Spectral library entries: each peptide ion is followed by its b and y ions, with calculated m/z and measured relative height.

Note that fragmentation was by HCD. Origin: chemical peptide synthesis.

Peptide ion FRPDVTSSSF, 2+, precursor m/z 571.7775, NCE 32
166.086[100] = y1|253.118[61] = y2|304.177[15] = b2|340.150[4] = y3|
358.690[14] = b6²⁺|516.257[44] = b4|528.230[3] = y5|615.325[42] = b5|
716.373[32] = b6|803.405[33] = b7|839.378[3] = y8|890.437[42] = b8|
977.469[30] = b9

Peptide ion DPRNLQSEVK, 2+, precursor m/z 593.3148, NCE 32
147.113[4] = y1|246.181[6] = y2|362.690[1] = b6²⁺|375.224[1] = y3|
406.206[1] = b7²⁺|462.256[1] = y4|470.728[1] = b8²⁺|487.275[1] = y8²⁺|
535.801[100] = y9²⁺|590.314[1] = y5|596.315[1] = b5|703.398[1] = y6|
724.374[1] = b6|811.406[1] = b7|817.441[1] = y7|940.448[1] = b8|
1039.517[1] = b9

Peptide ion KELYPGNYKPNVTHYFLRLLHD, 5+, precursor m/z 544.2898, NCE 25
134.045[12] = y1|258.145[8] = b2|271.104[10] = y2|316.176[4] = b5²⁺|
344.687[3] = b6²⁺|371.229[24] = b3|384.188[1] = y3|401.708[2] = b7²⁺|
405.221[11] = y9³⁺|438.903[8] = y10³⁺|457.266[4] = y7²⁺|497.272[4] = y4|
502.265[4] = b13³⁺|534.292[71] = b4|538.798[23] = y8²⁺|542.291[58] = y13³⁺|
547.287[100] = b9²⁺|547.951[4] = b14³⁺|584.990[12] = y14³⁺|607.327[40] = y9²⁺|
639.344[12] = y15³⁺|652.835[10] = b11²⁺|657.851[14] = y10²⁺|677.358[24] = y16³⁺|
688.366[8] = b6|696.366[36] = y17³⁺|702.370[6] = b12²⁺|707.385[3] = y11²⁺|
728.716[69] = y18³⁺|752.893[3] = b13²⁺|764.407[3] = y12²⁺|783.071[7] = y19³⁺|
802.409[3] = b7|812.933[23] = y13²⁺|816.446[2] = b20³⁺|876.981[2] = y14²⁺|
913.525[3] = y7|958.513[2] = y15²⁺|965.473[3] = b8|1076.589[4] = y8

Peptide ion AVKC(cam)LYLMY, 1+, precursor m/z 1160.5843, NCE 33
171.113[6] = b2|299.208[18] = b3|313.122[14] = y2|459.238[100] = b4|
572.323[66] = b5|702.353[21] = y5|735.386[63] = b6|848.470[56] = b7|
979.510[36] = b8|990.479[15] = y7

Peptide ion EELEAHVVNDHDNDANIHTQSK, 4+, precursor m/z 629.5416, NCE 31
147.113[73] = y1|234.145[57] = y2|259.092[100] = b2|300.659[42] = y5²⁺|
355.161[36] = b6²⁺|357.201[19] = y6²⁺|362.203[24] = y3|372.177[19] = b3|
449.741[42] = y8²⁺|460.548[32] = y12³⁺|463.251[94] = y4|498.890[19] = y13³⁺|
564.276[30] = y10²⁺|569.928[26] = y15³⁺|600.310[94] = y5|602.950[39] = y16³⁺|
621.789[68] = y11²⁺|637.294[15] = b11²⁺|648.637[71] = y17³⁺|672.316[90] = y18³⁺|
690.319[27] = y12²⁺|709.315[63] = b6|713.394[18] = y6|715.330[57] = y19³⁺|
753.025[91] = y20³⁺|790.351[48] = b21³⁺|804.854[25] = y14²⁺|808.384[18] = b7|
827.437[21] = y7|844.861[27] = b15²⁺|854.388[53] = y15²⁺|898.474[20] = y8|
901.882[22] = b16²⁺|903.922[40] = y16²⁺

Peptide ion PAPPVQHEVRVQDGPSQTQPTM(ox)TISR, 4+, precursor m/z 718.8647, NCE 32
169.097[3] = b2|175.119[6] = y1|262.151[6] = y2|266.150[9] = b3|
362.687[2] = y6²⁺|363.203[1] = b4|364.198[4] = b7²⁺|375.235[4] = y3|
411.213[38] = y7²⁺|428.719[6] = b8²⁺|462.271[2] = b5|475.242[1] = y8²⁺|
476.283[8] = y4|478.253[1] = b9²⁺|485.256[2] = b13³⁺|504.264[13] = b14³⁺|
525.766[1] = y9²⁺|536.615[4] = b15³⁺|556.304[6] = b10²⁺|565.625[22] = b16³⁺|
590.330[4] = b6|605.838[2] = b11²⁺|608.311[11] = b17³⁺|623.318[10] = y5|
633.311[1] = y11²⁺|641.994[15] = b18³⁺|669.867[7] = b12²⁺|673.009[2] = y18³⁺|
684.680[1] = b19³⁺|710.348[13] = y13²⁺|724.366[11] = y6|727.381[25] = b13²⁺|
727.389[25] = b7|755.892[36] = b14²⁺|804.396[5] = y21³⁺|804.418[5] = b15²⁺|
821.419[100] = y7|847.934[23] = b16²⁺|856.431[7] = b8|911.963[28] = b17²⁺|
949.477[10] = y8|962.487[12] = b18²⁺|1026.516[12] = b19²⁺|1050.525[6] = y9|
1453.755[1] = b13

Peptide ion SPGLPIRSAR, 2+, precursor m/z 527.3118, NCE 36
175.119[51] = y1|185.092[23] = b2|242.114[100] = b3|333.188[5] = y3|
350.217[17] = y6²⁺|355.198[25] = b4|435.269[12] = y8²⁺|483.796[31] = y9²⁺|
699.426[31] = y6|879.505[15] = b9

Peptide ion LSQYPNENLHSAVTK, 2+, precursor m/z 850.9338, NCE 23
329.182[26] = b3|492.245[39] = b4|505.298[9] = y5|605.315[29] = y11²⁺|
686.846[28] = y12²⁺|750.876[16] = y13²⁺|794.392[14] = y14²⁺|1209.622[100] = y11|
1372.686[15] = y12|1453.707[14] = b13

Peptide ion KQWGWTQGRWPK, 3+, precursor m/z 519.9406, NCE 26
147.113[11] = y1|222.124[4] = b3²⁺|244.166[13] = y2|257.161[6] = b2|
436.741[12] = y7²⁺|443.240[5] = b3|500.262[5] = b4|529.780[8] = y8²⁺|
558.291[22] = y9²⁺|564.789[4] = b9²⁺|643.367[19] = y5|651.331[100] = y10²⁺|
657.828[14] = b10²⁺|686.341[9] = b5|706.355[26] = b11²⁺|715.360[96] = y11²⁺|
771.426[12] = y6|872.474[9] = y7|1115.574[4] = y9

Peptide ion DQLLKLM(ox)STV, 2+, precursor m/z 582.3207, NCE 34
118.086[9] = y1|219.134[13] = y2|244.093[100] = b2|306.166[2] = y3|
356.224[1] = b6²⁺|357.177[25] = b3|429.741[1] = b7²⁺|453.201[1] = y4|
460.778[1] = y8²⁺|470.261[4] = b4|524.807[1] = y9²⁺|566.285[2] = y5|
598.356[1] = b5|694.380[8] = y6|711.440[3] = b6|807.464[9] = y7|
858.475[3] = b7|920.549[7] = y8|945.507[1] = b8|1046.555[1] = b9

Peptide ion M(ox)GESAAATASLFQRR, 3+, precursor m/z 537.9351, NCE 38
175.119[55] = y1|205.064[26] = b2|334.107[13] = b3|360.219[2] = y5²⁺|
403.735[4] = y6²⁺|439.254[13] = y7²⁺|489.778[17] = y8²⁺|525.296[34] = y9²⁺|
560.815[57] = y10²⁺|596.333[32] = y11²⁺|606.347[2] = y4|639.849[100] = y12²⁺|
704.371[19] = y13²⁺|732.881[35] = y14²⁺|806.463[4] = y6|877.500[3] = y7|
978.548[3] = y8|1049.585[2] = y9

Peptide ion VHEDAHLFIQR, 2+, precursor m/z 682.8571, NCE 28
175.119[23] = y1|237.135[59] = b2|303.178[4] = y2|366.177[22] = b3|
416.262[9] = y3|481.204[9] = b4|552.241[12] = b5|563.330[17] = y4|
564.793[16] = y9²⁺|633.323[100] = y10²⁺|676.414[15] = y5|689.300[11] = b6|
802.384[11] = b7|813.473[20] = y6|884.510[26] = y7|999.537[34] = y8|
1128.580[71] = y9

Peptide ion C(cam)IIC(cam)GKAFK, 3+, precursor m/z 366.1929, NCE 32
147.113[55] = y1|183.113[7] = y3²⁺|274.122[33] = b2|275.671[6] = y5²⁺|
294.181[29] = y2|355.686[45] = y6²⁺|365.218[33] = y3|387.206[6] = b3|
402.199[3] = b7²⁺|412.228[21] = y7²⁺|468.770[1] = y8²⁺|493.313[9] = y4|
547.237[4] = b4|550.335[53] = y5|604.258[1] = b5|710.365[100] = y6|
823.449[10] = y7

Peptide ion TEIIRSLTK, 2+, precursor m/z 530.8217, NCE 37
147.113[39] = y1|231.098[100] = b2|248.160[29] = y2|302.692[1] = y5²⁺|
307.187[1] = b5²⁺|344.182[13] = b3|350.703[3] = b6²⁺|359.235[2] = y6²⁺|
361.245[2] = y3|415.777[22] = y7²⁺|448.277[7] = y4|457.266[1] = b4|
457.769[1] = b8²⁺|480.298[13] = y8²⁺|604.378[22] = y5|613.367[10] = b5|
700.399[21] = b6|717.462[53] = y6|813.483[32] = b7|830.546[88] = y7|
914.531[12] = b8|959.588[14] = y8